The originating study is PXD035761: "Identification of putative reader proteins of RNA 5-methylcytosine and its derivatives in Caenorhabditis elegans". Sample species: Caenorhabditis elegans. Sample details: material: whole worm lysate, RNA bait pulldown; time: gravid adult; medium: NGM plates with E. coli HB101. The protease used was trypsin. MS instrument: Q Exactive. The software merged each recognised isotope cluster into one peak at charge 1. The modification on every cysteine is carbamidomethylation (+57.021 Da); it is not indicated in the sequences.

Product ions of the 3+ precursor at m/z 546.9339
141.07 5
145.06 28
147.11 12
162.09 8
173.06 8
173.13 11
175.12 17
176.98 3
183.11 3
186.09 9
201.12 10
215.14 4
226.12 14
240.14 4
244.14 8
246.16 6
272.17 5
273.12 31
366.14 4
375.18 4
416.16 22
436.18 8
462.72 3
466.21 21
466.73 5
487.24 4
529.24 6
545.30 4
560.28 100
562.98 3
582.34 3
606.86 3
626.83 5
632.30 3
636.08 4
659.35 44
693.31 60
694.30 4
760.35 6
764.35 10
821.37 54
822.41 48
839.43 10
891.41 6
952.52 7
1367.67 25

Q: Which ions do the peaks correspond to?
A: 145.06 a2; 147.11 y1; 173.06 b2; 416.16 int. DYH; 529.24 b9²⁺; 545.30 y9²⁺; 582.34 y5; 626.83 y10²⁺; 822.41 y7-NH3; 839.43 y7; 952.52 y8; 1367.67 y11

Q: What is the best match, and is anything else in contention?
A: DGVDYHIEQANHLK
Probability: 99%

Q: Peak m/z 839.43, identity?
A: The ion y7 accounts for m/z 839.43: the last 7 residues (EQANHLK), charge 1+.